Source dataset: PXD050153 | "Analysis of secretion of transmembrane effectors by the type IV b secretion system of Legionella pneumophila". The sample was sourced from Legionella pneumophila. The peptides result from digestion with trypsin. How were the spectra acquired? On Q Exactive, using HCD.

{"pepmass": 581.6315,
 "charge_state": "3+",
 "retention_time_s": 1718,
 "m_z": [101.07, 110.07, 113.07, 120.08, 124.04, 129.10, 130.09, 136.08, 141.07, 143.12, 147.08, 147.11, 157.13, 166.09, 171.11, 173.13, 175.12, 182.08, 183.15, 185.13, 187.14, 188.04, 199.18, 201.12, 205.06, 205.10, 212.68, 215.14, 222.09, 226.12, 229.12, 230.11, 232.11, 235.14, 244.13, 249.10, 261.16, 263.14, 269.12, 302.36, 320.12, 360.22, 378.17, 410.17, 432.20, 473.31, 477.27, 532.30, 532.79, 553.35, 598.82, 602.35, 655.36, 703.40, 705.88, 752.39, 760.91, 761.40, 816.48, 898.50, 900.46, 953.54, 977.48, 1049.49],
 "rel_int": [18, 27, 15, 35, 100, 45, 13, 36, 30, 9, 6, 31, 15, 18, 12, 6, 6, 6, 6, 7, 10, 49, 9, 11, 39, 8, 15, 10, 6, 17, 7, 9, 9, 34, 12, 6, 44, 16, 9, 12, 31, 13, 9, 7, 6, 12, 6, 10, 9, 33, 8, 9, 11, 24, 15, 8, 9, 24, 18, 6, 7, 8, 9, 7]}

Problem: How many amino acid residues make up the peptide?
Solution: The peptide is 15 residues long.

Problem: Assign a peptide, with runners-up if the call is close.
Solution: GM[Oxidation]QTLDQHLTELVNK, 99%

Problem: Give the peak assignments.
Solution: [(129.10, "y1-H2O+"), (261.16, "y2+"), (205.06, "b2+"), (147.11, "y1+"), (141.07, "b2-CH4SO+"), (110.07, "imm(H)"), (761.40, "y13-NH3++"), (703.40, "y6+"), (101.07, "imm(Q)"), (816.48, "y7+"), (705.88, "y12++"), (130.09, "y1-NH3+"), (360.22, "y3+"), (473.31, "y4+"), (244.13, "y2-NH3+"), (655.36, "y11++"), (532.30, "y9-H2O++"), (760.91, "y13-H2O++"), (532.79, "y9-NH3++"), (269.12, "b3-CH4SO+"), (602.35, "y5+"), (953.54, "y8+"), (598.82, "y10++"), (477.27, "y8++")]

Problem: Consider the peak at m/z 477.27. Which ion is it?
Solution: You are looking at y8++ at m/z 477.27, which corresponds to the last 8 residues (HLTELVNK), charge 2+.

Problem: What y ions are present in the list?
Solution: y1, y2, y3, y4, y5, y6, y7, y8, y10, y11 and y12.

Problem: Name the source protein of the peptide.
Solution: Twitching motility protein PilT (pilT_1, A0A378K9M8), residues 312 to 326; number of other genes with the same peptide: 3.